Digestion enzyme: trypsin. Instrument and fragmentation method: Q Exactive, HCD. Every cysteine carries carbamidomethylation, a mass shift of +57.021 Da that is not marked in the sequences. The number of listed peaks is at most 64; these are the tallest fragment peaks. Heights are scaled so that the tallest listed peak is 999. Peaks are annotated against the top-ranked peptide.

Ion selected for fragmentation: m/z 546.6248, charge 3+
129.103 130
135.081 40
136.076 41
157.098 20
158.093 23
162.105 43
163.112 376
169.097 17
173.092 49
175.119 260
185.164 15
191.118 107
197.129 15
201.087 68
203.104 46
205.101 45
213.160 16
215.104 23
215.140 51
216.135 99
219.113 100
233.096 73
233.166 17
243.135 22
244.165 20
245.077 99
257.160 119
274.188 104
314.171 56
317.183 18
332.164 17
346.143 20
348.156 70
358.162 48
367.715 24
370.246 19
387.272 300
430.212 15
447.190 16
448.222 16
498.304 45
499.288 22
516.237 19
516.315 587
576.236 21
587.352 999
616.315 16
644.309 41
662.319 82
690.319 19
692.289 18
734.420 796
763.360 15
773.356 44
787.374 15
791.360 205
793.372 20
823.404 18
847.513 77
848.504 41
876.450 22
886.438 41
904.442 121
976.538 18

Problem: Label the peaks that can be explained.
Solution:
158.093,y1-NH3
173.092,internal AE-CO
175.119,y1
185.164,internal IV-CO
191.118,internal FA-CO
201.087,internal AE
205.101,internal TM-CO
213.160,internal IV
215.104,internal VD
215.140,internal EL-CO
216.135,b2
219.113,internal FA
233.096,internal TM
243.135,internal EL
245.077,internal DE
257.160,y2-NH3
274.188,y2
314.171,internal AEI
317.183,b3
332.164,internal TMV
346.143,internal MVD
348.156,internal FAE
358.162,internal DEL
367.715,y6²⁺
370.246,y3-NH3
387.272,y3
430.212,b4-H2O
447.190,internal TMVD
448.222,b4
498.304,y4-H2O
499.288,y4-NH3
516.315,y4
587.352,y5
644.309,b6-H2O
662.319,b6
734.420,y6
773.356,b7-H2O
791.360,b7
876.450,a8
886.438,b8-H2O
904.442,b8
976.538,y8

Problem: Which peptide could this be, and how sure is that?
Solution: SKTMVDELFAEIVR
Posterior probability: 0.98
Lower-ranked matches: n/a

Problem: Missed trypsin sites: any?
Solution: The sequence shows 1: after K2.

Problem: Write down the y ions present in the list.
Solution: y1, y2, y3, y4, y5, y6 and y8.

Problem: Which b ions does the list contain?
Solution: b2, b3, b4, b6, b7 and b8.

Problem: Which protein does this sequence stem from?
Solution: Ras-related protein Rap-2a (RAP2A, P10114), residues 149 to 162.